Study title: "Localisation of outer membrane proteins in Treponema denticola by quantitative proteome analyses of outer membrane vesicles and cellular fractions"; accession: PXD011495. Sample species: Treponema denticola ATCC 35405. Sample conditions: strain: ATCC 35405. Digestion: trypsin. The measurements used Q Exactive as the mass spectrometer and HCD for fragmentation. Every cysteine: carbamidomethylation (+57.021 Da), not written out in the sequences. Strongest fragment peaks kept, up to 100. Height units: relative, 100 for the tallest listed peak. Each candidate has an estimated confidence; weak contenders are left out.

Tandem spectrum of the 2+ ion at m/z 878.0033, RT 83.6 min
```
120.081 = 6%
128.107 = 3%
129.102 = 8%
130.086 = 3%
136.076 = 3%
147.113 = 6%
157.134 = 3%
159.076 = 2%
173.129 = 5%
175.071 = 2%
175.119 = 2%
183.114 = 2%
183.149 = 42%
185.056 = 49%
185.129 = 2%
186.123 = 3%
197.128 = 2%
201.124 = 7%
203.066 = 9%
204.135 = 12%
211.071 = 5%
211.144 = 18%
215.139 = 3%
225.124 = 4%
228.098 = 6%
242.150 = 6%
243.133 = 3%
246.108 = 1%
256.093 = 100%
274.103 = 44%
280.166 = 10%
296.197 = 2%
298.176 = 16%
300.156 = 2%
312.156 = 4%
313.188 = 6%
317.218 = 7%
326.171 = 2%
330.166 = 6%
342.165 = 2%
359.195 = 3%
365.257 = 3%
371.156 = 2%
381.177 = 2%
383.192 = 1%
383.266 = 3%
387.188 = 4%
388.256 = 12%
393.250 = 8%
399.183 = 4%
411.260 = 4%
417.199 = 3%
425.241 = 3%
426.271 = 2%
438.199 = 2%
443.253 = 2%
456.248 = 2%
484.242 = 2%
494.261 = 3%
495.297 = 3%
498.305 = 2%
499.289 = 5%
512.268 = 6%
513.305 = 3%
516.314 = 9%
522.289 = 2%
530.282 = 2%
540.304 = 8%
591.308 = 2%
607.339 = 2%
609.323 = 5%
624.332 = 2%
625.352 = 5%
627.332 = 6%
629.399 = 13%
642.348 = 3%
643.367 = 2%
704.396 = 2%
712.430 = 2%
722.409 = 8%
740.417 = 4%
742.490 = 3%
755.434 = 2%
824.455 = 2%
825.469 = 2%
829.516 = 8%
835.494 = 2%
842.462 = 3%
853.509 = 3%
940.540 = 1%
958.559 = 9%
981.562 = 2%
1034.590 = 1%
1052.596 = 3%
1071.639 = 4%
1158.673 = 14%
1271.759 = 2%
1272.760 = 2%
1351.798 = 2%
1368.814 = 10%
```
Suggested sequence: DSALPISIESILQALGK
ID confidence: 99%
Not ruled out: n/a
PTMs: none | Molecular formula: C78H135N19O26 | Share of listed intensity explained: 78% | Backbone bonds with an ion: 15 of 16 | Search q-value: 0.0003 | Protein: Antitoxin SocA-like Panacea domain-containing protein (TDE_1996, Q73L69) | Observed mass: 1753.992 Da | Order taken from the database: D1-S2
Labelled peaks: 147.11 [y_1 +K] | 204.14 [y_2 +G] | 317.22 [y_3 +L] | 388.26 [y_4 +A] | 516.31 [y_5 +Q] | 629.40 [y_6 +L] | 742.49 [y_7 +I] | 829.52 [y_8 +S] | 958.56 [y_9 +E] | 1071.64 [y_10 +I] | 1158.67 [y_11 +S] | 1271.76 [y_12 +I] | 1368.81 [y_13 +P] | 203.07 [b_2 +DS] | 274.10 [b_3 +A] | 387.19 [b_4 +L] | 484.24 [b_5 +P] | 129.10 [y_1-H2O] | 130.09 [y_1-NH3] | 186.12 [y_2-H2O] | 499.29 [y_5-NH3] | 940.54 [y_9-H2O] | 185.06 [b_2-H2O] | 256.09 [b_3-H2O] | 175.07 [a_2] | 246.11 [a_3] | 359.20 [a_4] | 456.25 [a_5] | 157.13 [int(AL-CO)] | 159.08 [int(SA)] | 173.13 [int(IS-CO)] | 183.11 [int(IS-H2O)] | 183.15 [int(LP-CO)] | 185.13 [int(AL)] | 201.12 [int(IS)] | 211.14 [int(LP)] | 215.14 [int(IE-CO)] | 225.12 [int(IE-H2O)] | 242.15 [int(LQ)] | 243.13 [int(IE)] | 280.17 [int(PIS-H2O)] | 298.18 [int(PIS)] | 312.16 [int(SIE-H2O)] | 313.19 [int(LQA)] | 330.17 [int(SIE)] | 411.26 [int(LPIS)] | 417.20 [int(SIES)] | 426.27 [int(ILQA)] | 443.25 [int(ISIE)] | 540.30 [int(PISIE)] | 627.33 [int(PISIES)] | 1272.76 [y_12 iso1]